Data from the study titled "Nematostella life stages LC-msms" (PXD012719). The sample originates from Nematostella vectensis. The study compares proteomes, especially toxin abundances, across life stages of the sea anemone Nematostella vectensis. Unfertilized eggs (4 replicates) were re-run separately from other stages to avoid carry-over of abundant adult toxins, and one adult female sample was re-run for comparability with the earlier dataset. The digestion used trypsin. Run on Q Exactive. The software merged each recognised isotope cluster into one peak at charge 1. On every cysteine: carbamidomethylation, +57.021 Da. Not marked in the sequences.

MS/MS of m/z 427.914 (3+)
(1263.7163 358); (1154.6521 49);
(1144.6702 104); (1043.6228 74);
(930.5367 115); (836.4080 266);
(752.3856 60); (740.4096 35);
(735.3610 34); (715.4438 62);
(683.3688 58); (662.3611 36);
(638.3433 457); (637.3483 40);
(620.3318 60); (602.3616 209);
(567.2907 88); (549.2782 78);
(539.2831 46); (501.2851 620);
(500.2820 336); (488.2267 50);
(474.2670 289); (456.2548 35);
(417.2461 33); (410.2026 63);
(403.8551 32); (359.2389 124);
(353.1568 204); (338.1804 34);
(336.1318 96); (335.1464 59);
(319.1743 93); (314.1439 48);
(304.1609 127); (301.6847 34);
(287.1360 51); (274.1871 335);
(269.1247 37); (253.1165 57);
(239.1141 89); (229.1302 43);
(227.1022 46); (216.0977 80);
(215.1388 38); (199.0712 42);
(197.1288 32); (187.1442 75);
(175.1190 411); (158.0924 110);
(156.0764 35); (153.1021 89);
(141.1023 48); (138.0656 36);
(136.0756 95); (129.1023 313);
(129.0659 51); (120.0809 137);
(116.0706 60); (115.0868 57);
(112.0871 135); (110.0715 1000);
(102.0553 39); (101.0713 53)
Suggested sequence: HTLSQIKDAIR (99%)
PTMs: none
Formula: C55H96N18O17
Theoretical neutral mass: 1280.7201 Da
Intensity explained: 38%
Bonds covered: 8 of 10
Source protein: Uncharacterized protein (NEMVEDRAFT_v1g160314, A7RLY5)
Position in protein: 384-394
Order not fixed by the main ion series: S4-Q5, A9-I10
Matched peaks:
110.0715: Imm-H
175.1190: y1
474.2670: y4
602.3616: y5
112.0871: Imm-R-17
359.2389: y3
930.5367: y8
158.0924: y1-17
1144.6702: y10
239.1141: b2
567.2907: b5
549.2782: b5-18
1043.6228: y9
715.4438: y6
101.0713: Imm-Q
662.3611: b6-18
456.2548: y4-18
301.6847: y5^2+